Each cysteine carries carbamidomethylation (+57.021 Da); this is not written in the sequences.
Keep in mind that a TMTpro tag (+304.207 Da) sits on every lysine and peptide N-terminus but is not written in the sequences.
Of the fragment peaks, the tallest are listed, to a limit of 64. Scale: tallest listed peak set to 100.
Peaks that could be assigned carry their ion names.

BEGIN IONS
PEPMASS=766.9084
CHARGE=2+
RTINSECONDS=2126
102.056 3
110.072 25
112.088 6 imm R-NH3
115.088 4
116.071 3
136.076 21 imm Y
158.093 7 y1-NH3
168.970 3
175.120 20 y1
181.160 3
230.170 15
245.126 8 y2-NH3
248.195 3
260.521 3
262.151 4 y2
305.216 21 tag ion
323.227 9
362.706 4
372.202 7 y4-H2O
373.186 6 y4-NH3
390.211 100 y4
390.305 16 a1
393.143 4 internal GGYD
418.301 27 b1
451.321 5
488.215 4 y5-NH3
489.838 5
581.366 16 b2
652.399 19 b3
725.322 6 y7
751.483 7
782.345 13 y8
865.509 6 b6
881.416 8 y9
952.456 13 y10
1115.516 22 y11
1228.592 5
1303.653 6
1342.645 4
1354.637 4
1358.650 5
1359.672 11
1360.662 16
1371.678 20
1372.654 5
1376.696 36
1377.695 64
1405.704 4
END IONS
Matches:
1. LYAVGGYDGASR (confidence 0.99)
PTMs: only the fixed ones
Molecular formula: C62[13C]7H106N16[15N]2O21
Calculated monoisotopic mass: 1531.7955 Da
Precursor mass error: +4.4 ppm
Intensity explained: 57%
Cleavages seen: 9 of 11
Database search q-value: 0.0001
Observed mass: 1531.802 Da

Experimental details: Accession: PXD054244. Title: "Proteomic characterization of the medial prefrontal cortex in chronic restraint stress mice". The sample is from Mus musculus. Conditions of this sample: material: medial prefrontal cortex. The protein sample was treated with trypsin for digestion. Measured on Orbitrap Fusion Lumos.